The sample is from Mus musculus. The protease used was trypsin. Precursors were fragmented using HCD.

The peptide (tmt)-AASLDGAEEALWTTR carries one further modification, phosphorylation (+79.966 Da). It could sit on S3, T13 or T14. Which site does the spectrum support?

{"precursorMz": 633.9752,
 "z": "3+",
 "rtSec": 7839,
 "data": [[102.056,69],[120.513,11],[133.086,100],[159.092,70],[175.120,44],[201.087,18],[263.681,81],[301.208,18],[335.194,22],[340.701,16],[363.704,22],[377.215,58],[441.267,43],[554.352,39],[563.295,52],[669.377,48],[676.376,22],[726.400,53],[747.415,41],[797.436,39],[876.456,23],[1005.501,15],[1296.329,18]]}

The modification must be on S3, not on T13, to fit y3 at 377.215, y4 at 563.295 and y6 at 747.415. S3, not T14, is consistent with y3 at 377.215, y4 at 563.295 and y6 at 747.415. The modification lies on S3, hence (tmt)-AAS(ph)LDGAEEALWTTR.

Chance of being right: 0.99
Marked peaks:
175.120,y1
377.215,y3
563.295,y4
676.376,y5
747.415,y6
876.456,y7
1005.501,y8
301.208,b1
441.267,b3-H3PO4
554.352,b4-H3PO4
669.377,b5-H3PO4
726.400,b6-H3PO4
797.436,b7-H3PO4
201.087,int(AE)
102.056,immonium E
159.092,immonium W